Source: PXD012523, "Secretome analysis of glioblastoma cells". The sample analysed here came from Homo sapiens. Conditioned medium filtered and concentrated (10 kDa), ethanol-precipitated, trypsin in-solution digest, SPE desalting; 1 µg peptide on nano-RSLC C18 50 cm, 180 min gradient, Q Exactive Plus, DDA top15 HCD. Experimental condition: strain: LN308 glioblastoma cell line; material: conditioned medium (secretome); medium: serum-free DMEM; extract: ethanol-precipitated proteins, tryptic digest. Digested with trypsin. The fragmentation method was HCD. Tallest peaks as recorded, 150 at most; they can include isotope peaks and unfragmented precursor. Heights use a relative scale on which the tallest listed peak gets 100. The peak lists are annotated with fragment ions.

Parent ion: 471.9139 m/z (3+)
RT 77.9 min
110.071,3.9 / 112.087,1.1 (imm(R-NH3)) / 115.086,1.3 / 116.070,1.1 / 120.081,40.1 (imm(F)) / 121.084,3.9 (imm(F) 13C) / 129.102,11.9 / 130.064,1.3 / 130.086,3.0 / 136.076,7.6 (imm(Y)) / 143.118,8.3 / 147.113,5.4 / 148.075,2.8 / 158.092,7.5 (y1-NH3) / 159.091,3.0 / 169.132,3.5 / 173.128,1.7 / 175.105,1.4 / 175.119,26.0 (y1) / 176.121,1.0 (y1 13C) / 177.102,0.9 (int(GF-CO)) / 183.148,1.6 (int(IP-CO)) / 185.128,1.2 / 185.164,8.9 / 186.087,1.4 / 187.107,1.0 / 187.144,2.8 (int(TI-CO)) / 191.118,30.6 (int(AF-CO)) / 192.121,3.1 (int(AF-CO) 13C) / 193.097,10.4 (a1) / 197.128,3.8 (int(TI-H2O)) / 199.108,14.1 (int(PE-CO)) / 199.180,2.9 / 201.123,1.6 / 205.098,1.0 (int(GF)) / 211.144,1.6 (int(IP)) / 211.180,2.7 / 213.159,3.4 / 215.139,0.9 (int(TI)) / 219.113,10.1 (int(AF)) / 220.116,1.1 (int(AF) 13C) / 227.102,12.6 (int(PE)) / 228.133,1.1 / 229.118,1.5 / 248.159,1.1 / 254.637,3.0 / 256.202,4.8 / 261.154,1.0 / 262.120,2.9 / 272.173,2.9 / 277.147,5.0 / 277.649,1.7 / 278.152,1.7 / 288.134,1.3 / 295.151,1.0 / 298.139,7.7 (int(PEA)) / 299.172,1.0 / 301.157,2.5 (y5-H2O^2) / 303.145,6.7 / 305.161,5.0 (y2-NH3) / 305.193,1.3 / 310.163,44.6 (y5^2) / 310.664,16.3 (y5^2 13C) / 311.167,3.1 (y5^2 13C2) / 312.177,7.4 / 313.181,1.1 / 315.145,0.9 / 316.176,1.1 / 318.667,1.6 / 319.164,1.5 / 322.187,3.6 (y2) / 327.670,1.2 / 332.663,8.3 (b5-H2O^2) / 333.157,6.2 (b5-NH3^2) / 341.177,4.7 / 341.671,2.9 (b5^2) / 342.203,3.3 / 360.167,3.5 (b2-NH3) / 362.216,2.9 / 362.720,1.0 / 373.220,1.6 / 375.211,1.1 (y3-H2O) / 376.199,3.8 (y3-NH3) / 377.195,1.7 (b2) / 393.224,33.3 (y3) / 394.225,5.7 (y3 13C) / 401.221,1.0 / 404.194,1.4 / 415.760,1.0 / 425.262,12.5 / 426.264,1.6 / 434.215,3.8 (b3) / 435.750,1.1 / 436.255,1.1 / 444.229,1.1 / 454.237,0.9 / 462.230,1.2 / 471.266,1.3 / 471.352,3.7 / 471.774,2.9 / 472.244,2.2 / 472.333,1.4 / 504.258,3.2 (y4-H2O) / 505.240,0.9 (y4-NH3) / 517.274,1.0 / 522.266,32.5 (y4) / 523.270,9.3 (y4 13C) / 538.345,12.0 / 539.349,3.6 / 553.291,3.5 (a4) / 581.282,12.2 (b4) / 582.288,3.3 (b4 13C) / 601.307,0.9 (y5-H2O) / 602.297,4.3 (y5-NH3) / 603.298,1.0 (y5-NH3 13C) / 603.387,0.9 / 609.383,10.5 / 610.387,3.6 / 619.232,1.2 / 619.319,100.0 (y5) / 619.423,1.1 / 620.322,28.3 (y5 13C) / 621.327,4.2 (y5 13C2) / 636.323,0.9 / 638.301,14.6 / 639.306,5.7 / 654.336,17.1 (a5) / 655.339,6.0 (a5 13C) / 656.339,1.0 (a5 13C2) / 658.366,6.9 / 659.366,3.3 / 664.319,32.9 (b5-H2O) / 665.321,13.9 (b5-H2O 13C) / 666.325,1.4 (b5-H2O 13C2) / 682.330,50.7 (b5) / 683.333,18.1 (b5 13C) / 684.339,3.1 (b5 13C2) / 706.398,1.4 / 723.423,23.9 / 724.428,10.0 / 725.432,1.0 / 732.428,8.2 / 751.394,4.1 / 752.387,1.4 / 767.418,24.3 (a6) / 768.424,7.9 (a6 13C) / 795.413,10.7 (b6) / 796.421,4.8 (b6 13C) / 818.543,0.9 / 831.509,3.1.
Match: [+57.0215]-YRGFTIPEAFR (0.70); alternatively other (0.30)